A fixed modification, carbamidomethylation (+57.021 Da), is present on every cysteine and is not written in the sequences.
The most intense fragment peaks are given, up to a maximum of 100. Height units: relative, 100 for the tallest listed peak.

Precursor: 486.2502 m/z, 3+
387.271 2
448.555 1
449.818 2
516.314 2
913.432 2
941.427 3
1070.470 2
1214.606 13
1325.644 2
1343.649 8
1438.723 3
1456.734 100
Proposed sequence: LELLAAYEEVIR with a calcium ion in place of two protons (+37.947 Da); the site is not settled
Confidence: 0.40
Other possibilities: none found
Precursor neutral mass: 1455.729 Da
Peak labels: y3 +VIR at 387.271, y4 +E at 516.314, y10 at 1214.606, y11 +E at 1343.649, y11+++ at 448.555, b8 at 941.427, b9 +E at 1070.470, y11-H2O at 1325.644, a8 at 913.432, prec at 1456.734

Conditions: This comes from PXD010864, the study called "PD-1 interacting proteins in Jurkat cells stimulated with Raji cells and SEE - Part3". Taxon: Homo sapiens. Sample details: strain: Jurkat T cells with Raji B cells; material: cell lysate; extract: Strep-Tactin affinity purification of PD-1 complexes. The digestion used trypsin. The data come from Orbitrap Fusion Lumos. Processing: isotope clusters collapsed and converted to charge 1; other peaks left as measured.